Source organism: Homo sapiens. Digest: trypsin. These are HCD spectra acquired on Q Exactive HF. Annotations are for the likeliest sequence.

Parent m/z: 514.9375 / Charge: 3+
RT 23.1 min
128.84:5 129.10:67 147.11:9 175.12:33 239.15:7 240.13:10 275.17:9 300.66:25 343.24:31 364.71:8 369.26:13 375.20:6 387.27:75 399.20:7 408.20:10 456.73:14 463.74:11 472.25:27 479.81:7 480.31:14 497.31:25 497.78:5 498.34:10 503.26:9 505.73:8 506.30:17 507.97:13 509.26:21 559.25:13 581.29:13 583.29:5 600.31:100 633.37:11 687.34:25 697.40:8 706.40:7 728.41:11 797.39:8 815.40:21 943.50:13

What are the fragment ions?
175.12 (y(1)), 375.20 (y(3)), 503.26 (y(4)), 600.31 (y(5)), 300.66 (y(5)(2+)), 728.41 (y(6)), 364.71 (y(6)(2+)), 559.25 (b(5)), 687.34 (b(6)), 815.40 (b(7)), 408.20 (b(7)(2+)), 943.50 (b(8)), 472.25 (b(8)(2+)), 797.39 (b(7)-H2O), 399.20 (b(7)-H2O(2+)), 463.74 (b(8)-NH3(2+)), 509.26 (p-NH3(3+))

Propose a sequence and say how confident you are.
GSREEKQKPQAER
Reliability: 99%

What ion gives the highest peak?
mz=600.31; ion=y(5); description=the last 5 residues (PQAER), charge 1+

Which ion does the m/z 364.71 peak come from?
Ion y(6)(2+) is the peak at m/z 364.71: the last 6 residues (KPQAER), charge 2+.